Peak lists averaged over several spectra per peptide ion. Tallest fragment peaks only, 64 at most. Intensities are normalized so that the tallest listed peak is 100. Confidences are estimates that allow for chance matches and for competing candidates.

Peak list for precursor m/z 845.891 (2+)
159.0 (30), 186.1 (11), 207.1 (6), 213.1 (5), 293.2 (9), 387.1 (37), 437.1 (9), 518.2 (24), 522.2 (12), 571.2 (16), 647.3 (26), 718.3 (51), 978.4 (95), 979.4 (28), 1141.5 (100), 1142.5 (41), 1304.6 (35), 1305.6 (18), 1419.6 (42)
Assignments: y9+ (1141.5), y8+ (978.4), y6+ (718.3), y11+ (1419.6), y9+ 13C (1142.5), b4+ (387.1), y10+ (1304.6), b2+ (159.0), y8+ 13C (979.4), y5+ (647.3), y4+ (518.2), y10+ 13C (1305.6), y9++ (571.2), a5+ (522.2)
Call: SAIDYYEMAETNKR (confidence 0.99)
Modifications: none
Molecular formula: C72H111N19O26S
Explained intensity: 93%
Bonds covered: 8 of 13
Residues whose order the peaks leave open: S1-A2, E7-M8, T11-R14

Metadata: Organism(s): Zea mays. The technique used to fragment the peptides was HCD. Fragment m/z values are accurate only to about 0.5.